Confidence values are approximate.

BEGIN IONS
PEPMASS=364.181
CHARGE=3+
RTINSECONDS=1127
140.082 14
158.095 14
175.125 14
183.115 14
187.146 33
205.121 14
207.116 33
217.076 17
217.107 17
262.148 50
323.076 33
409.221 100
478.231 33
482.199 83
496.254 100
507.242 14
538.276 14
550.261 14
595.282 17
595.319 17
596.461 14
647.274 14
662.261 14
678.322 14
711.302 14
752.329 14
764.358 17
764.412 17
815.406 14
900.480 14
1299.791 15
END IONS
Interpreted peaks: 262.148 y2 +SR, 409.221 y3 +F, 496.254 y4 +S, 482.199 b4, 595.282 b5 +L, 158.095 y1-NH3
Potential peptides:
* THENLSFSR, probability 0.98
Chemical formula: C46H71N15O16
Calculated monoisotopic mass: 1089.5203 Da
Matched intensity: 45%
Bond coverage: 4 of 8
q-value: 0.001
Residues whose order the peaks leave open: T1-N4, S8-R9

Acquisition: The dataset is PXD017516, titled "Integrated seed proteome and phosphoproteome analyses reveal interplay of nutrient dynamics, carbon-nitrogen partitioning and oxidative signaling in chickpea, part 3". organism=Cicer arietinum. The peptides come from proteins digested with trypsin. Spectra from TripleTOF 6600.